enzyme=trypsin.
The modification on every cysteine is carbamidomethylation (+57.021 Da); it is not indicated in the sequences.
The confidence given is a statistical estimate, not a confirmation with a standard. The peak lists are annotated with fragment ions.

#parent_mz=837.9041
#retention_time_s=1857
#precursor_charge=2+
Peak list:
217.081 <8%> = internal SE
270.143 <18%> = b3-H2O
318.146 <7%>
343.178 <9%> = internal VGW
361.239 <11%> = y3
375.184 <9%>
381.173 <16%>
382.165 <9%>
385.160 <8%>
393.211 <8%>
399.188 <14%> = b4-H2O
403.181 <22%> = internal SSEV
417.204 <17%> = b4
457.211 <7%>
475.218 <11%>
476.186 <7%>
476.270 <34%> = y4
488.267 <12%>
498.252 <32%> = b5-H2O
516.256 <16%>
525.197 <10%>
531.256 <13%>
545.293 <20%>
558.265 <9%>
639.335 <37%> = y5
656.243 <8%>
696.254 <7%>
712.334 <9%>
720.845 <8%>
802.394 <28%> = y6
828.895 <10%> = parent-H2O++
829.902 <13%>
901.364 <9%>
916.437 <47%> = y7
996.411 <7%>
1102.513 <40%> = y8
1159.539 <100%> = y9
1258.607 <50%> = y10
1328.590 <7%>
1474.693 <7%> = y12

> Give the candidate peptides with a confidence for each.
LSSEVGWNYYDTIK
Confidence: near certain, 99%